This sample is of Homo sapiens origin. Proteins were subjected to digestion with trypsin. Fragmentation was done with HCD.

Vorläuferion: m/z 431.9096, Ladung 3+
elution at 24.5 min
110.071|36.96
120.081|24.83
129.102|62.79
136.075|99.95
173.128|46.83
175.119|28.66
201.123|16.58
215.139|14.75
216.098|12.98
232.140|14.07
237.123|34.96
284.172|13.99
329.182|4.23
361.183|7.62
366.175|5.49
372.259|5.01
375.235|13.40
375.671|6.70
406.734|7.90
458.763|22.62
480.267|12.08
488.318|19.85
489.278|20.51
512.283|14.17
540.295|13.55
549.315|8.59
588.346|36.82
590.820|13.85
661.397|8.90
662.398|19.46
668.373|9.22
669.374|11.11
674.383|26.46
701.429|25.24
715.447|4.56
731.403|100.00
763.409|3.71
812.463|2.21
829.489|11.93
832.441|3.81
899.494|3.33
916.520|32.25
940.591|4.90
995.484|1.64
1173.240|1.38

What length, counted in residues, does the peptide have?
It contains 11 residues.

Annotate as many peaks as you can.
136.075 immonium Y; 175.119 y1; 215.139 b2; 232.140 y2; 329.182 internal SQI; 361.183 y3; 406.734 y7-NH3 2+; 458.763 y8 2+; 489.278 y4; 540.295 y9 2+; 588.346 y5; 590.820 y10 2+; 701.429 y6; 812.463 y7-NH3; 829.489 y7; 899.494 y8-NH3; 916.520 y8

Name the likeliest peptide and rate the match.
ITYSQIVKEGR
Certainty: 0.99
Next best: none

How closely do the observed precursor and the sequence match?
From the calculated m/z, 431.9102, an error of -1.5 ppm follows.

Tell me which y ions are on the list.
y1, y2, y3, y4, y5, y6, y7, y8, y9 and y10.

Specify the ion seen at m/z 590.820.
m/z 590.820 is labelled y10 2+, which refers to the last 10 residues (TYSQIVKEGR), charge 2+.